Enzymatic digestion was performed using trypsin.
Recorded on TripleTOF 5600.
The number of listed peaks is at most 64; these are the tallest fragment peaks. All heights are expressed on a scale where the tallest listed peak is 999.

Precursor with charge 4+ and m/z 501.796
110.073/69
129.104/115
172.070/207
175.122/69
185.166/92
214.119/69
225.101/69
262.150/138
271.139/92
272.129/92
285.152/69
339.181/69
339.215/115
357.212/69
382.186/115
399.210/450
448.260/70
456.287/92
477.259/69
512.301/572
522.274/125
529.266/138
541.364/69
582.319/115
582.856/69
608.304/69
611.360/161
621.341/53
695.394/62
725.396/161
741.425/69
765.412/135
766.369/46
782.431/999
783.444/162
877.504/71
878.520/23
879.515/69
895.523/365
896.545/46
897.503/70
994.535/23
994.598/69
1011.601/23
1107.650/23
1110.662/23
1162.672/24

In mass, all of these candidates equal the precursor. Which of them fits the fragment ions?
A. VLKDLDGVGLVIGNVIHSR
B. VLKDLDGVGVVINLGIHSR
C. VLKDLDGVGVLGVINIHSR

Chosen: A (VLKDLDGVGLVIGNVIHSR).

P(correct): 99%
Matched peaks:
imm H 110.073
y1 175.122
a2 185.166
NV internal 214.119
HS internal 225.101
y2 262.150
GNV internal 271.139
y3-NH3 382.186
y3 399.210
y8++ 448.260
b4 456.287
y4 512.301
y11++ 582.856
y5 611.360
y6 725.396
b7 741.425
y7-NH3 765.412
y7 782.431
y8-H2O 877.504
b9-H2O 879.515
y8 895.523
b9 897.503
y9 994.598
y10 1107.650